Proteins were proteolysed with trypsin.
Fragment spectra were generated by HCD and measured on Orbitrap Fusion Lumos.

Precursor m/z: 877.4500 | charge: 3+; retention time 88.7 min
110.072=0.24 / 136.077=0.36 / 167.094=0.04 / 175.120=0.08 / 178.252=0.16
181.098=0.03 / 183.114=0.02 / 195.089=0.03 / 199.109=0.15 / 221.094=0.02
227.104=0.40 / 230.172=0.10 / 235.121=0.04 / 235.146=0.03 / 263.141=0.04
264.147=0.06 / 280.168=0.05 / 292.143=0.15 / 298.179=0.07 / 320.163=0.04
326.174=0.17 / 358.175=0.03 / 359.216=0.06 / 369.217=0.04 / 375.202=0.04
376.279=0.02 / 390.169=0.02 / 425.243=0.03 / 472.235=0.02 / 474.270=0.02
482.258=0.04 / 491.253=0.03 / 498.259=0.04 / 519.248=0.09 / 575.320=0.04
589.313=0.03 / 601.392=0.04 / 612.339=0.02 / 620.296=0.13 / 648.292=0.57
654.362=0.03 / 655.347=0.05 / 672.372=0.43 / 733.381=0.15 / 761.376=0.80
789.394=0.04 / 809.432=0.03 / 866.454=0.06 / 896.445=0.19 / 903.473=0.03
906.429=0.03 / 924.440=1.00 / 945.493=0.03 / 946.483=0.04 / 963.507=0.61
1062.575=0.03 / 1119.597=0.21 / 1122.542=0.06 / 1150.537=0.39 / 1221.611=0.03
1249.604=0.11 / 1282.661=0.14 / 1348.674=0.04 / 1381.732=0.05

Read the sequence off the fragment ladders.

For precursor m/z 877.4500 and charge 3+: neutral mass 2629.328 Da.

The y series goes from the C-terminus, and its starting value is water plus a proton (19.018):
y1 175.120: +156.102 = R
y3 375.202: +200.082 = a gap consistent with A + E
y4 474.270: +99.068 = V
y5 575.320: +101.050 = T
y6 672.372: +97.052 = P
y7 809.432: +137.060 = H
y8 866.454: +57.022 = G
y9 963.507: +97.053 = P
y10 1062.575: +99.068 = V
y11 1119.597: +57.022 = G
y12 1282.661: +163.064 = Y
y13 1381.732: +99.071 = V
Subtracting the last y ion from MH+: 1248.60 = a gap of unknown composition

Starting from a proton (1.007), the b series reads from the N-terminus:
b1 359.216: +358.209 = E with the terminal +229.16
b2 519.248: +160.032 = C(+57.02)
b3 648.292: +129.044 = E
b4 761.376: +113.084 = L/I
b5 924.440: +163.064 = Y
b7 1150.537: +226.097 = a gap consistent with E + P
b8 1249.604: +99.067 = V
b9 1348.674: +99.070 = V

So far the sequence reads (tmt)-EC(cam)ELY<gap 226.097>VVYGVPGHPTV<gap 200.082>R, with masses in place of the unread parts. L is written for L/I.

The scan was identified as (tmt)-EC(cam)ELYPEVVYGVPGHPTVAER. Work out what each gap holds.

PE accounts for the 226.097 gap (calc. 226.095).
AE accounts for the 200.082 gap (calc. 200.080).
The whole peptide comes to 2629.305 Da, against 2629.328 measured.

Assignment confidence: near certain, 99%
Explained peaks: imm(H) at 110.072, imm(Y) at 136.077, internal GH-CO at 167.094, y1 at 175.120, internal PT-H2O at 181.098, internal GH at 195.089, internal PT at 199.109, internal YG at 221.094, internal PE at 227.104, whole tag at 230.172, internal HP at 235.121, internal VY-CO at 235.146, internal VY at 263.141, internal PTV-H2O at 280.168, internal PGH at 292.143, internal PTV at 298.179, internal VYG at 320.163, internal PEV at 326.174, y3-NH3 at 358.175, b1 at 359.216, internal PTVA at 369.217, y3 at 375.202, internal YPE at 390.169, internal PEVV at 425.243, y4 at 474.270, y9++ at 482.258, a2 at 491.253, internal PTVAE at 498.259, b2 at 519.248, y5 at 575.320, internal PGHPTV at 589.313, a3 at 620.296, b3 at 648.292, y6-H2O at 654.362, y6-NH3 at 655.347, y6 at 672.372, a4 at 733.381, b4 at 761.376, y7 at 809.432, y8 at 866.454, a5 at 896.445, b5-H2O at 906.429, b5 at 924.440, y9-H2O at 945.493, y9-NH3 at 946.483, y9 at 963.507, y10 at 1062.575, y11 at 1119.597, a7 at 1122.542, b7 at 1150.537, a8 at 1221.611, b8 at 1249.604, y12 at 1282.661, b9 at 1348.674, y13 at 1381.732